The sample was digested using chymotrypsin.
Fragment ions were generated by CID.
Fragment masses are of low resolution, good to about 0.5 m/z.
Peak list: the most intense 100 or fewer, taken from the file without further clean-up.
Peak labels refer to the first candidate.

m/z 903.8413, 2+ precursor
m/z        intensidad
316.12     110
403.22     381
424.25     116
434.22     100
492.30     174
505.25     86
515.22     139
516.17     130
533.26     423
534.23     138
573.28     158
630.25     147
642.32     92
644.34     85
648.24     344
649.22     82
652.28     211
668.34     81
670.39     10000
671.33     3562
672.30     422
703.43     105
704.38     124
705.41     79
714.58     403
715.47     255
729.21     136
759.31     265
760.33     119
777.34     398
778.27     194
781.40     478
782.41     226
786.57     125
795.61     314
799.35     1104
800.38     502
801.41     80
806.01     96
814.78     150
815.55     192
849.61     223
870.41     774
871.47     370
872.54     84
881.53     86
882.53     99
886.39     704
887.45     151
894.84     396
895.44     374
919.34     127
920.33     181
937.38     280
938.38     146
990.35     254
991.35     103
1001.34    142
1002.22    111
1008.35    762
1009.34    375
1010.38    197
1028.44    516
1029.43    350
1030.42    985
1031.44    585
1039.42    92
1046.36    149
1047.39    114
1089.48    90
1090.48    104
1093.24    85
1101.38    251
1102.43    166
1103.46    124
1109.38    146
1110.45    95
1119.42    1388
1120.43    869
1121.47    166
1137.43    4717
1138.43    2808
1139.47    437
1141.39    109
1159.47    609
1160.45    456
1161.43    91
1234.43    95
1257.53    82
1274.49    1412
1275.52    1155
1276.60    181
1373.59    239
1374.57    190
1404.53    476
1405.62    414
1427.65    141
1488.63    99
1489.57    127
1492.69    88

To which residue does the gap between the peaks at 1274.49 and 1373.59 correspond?
The observed gap, 99.10, agrees with the residue mass of valine (V), 99.07.

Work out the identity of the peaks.
* 403.22 = y3 +SHC[Carbamidomethyl]
* 670.39 = y6 +PGL
* 799.35 = y7 +E
* 870.41 = y8 +A
* 1030.42 = y9 +C[Carbamidomethyl]
* 1159.47 = y10 +E
* 1274.49 = y11 +D
* 1373.59 = y12 +V
* 533.26 = b5
* 648.24 = b6 +D
* 777.34 = b7 +E
* 937.38 = b8 +C[Carbamidomethyl]
* 1008.35 = b9 +A
* 1137.43 = b10 +E
* 1404.53 = b13 +PGL
* 652.28 = y6-H2O
* 781.40 = y7-H2O
* 759.31 = b7-H2O
* 990.35 = b9-H2O
* 1119.42 = b10-H2O
* 894.84 = precursor-H2O(2+)
* 534.23 = b5 isotope
* 649.22 = b6 isotope
* 671.33 = y6 isotope
* 760.33 = b7-H2O isotope
* 778.27 = b7 isotope
* 782.41 = y7-H2O isotope
* 800.38 = y7 isotope
* 871.47 = y8 isotope
* 938.38 = b8 isotope
* 991.35 = b9-H2O isotope
* 1009.34 = b9 isotope
* 1031.44 = y9 isotope
* 1120.43 = b10-H2O isotope
* 1138.43 = b10 isotope
* 1160.45 = y10 isotope
* 1275.52 = y11 isotope
* 1374.57 = y12 isotope
* 1405.62 = b13 isotope

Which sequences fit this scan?
GC[Carbamidomethyl]TDVDEC[Carbamidomethyl]AEPGLSHC[Carbamidomethyl] (0.99)

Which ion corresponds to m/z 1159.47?
The peak at m/z 1159.47 is y10: the last 10 residues (ECAEPGLSHC), charge 1+.

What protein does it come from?
Uromodulin (UMOD, P07911), residues 105 to 120.